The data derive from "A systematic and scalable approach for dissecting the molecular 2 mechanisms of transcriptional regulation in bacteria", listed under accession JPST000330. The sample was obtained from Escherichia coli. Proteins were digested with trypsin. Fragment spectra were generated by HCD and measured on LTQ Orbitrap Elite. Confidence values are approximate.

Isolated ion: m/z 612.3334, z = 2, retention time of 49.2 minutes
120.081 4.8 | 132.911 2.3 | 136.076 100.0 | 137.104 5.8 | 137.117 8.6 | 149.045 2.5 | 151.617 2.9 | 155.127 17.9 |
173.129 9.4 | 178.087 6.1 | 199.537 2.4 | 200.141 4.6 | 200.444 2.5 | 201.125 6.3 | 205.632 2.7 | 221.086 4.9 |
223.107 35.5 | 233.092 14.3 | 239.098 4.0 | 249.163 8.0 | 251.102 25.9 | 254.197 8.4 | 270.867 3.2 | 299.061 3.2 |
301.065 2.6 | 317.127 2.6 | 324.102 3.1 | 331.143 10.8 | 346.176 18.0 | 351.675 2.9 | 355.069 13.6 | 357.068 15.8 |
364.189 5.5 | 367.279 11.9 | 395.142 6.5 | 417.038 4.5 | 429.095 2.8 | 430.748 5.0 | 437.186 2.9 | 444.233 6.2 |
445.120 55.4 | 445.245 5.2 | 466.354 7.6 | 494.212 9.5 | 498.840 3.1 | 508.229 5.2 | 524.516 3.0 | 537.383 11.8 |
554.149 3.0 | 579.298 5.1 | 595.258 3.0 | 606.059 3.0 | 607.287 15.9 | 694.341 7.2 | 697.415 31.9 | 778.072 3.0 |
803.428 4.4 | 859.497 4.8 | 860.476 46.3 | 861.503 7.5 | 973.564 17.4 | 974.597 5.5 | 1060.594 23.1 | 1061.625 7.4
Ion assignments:
  155.13 y1 +K[Label:13C(6)15N(2)]
  254.20 y2 +V
  367.28 y3 +I
  466.35 y4 +V
  537.38 y5 +A
  697.42 y6 +C[Carbamidomethyl]
  860.48 y7 +Y
  430.75 y7(2+)
  973.56 y8 +L
  1060.59 y9 +S
  251.10 b2 +YS
  364.19 b3 +L
  137.12 y1-H2O
  233.09 b2-H2O
  346.18 b3-H2O
  223.11 a2
  173.13 int(SL-CO)
  201.13 int(SL)
  324.10 int(YC[Carbamidomethyl])
  331.14 int(C[Carbamidomethyl]AV)
  395.14 int(YC[Carbamidomethyl]A)
  437.19 int(LYC[Carbamidomethyl])
  136.08 Imm-Y
First choice: YSLYC[Carbamidomethyl]AVIVK[Label:13C(6)15N(2)]
Chance of being right: 99%
Competing matches: none
Modified residues: carbamidomethylation on C5 and a heavy SILAC label on K10 | Monoisotopic mass: 1222.6511 Da | Explained intensity: 62% | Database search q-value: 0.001 | Taxon: Escherichia coli | Order taken from the database: none